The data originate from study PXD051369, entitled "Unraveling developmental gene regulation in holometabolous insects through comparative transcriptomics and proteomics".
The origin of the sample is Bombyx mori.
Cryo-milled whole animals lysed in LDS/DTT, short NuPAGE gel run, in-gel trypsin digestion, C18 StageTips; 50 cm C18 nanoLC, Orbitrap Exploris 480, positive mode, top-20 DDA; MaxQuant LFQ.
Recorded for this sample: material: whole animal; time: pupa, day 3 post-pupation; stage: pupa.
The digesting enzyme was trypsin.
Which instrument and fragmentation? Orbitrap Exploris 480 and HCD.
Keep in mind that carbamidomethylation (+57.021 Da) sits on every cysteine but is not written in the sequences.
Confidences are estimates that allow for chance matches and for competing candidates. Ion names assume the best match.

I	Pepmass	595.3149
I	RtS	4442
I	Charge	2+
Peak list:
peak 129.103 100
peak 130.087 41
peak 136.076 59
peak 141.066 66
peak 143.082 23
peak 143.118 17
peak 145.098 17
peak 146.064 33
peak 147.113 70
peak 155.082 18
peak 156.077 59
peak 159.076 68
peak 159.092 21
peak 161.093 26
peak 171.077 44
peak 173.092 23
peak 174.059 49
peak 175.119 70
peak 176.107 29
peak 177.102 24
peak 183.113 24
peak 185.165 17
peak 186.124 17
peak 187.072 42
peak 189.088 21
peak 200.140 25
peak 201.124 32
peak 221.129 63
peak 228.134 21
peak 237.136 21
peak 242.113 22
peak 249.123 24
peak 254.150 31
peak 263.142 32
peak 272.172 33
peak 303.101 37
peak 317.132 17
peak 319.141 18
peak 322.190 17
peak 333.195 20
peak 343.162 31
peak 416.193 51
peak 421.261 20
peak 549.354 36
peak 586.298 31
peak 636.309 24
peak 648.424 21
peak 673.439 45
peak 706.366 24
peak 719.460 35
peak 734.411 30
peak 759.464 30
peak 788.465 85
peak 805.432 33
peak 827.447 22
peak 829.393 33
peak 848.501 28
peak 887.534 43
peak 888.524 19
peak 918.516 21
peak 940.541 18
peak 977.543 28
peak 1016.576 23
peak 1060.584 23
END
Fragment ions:
| m/z | ion |
|---|---|
| 175.119 | y(1) +R |
| 673.439 | y(6) |
| 788.465 | y(7) +D |
| 887.534 | y(8) +V |
| 1016.576 | y(9) +E |
| 174.059 | b(1) +[Acetyl]-M |
| 303.101 | b(2) +E |
| 146.064 | a(1) |
Possible peptides:
* [Acetyl]-MEVDSGLIKR (99%)
Modifications: acetylation on the N-terminus
Calculated mass: 1188.6173 Da
Intensity explained: 18%
Bonds covered: 5 of 9
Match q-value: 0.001
Protein's organism: Bombyx mori
Measured neutral mass: 1188.615 Da
Further peaks fit a co-eluting peptide: GETFVHTNELQM[Oxidation]EEAVKVFR [z=4] - b(2) 187.072, y(2) 322.190, y(4) 549.354, y(5) 648.424, y(6) 719.460, y(7) 848.501, y(8) 977.543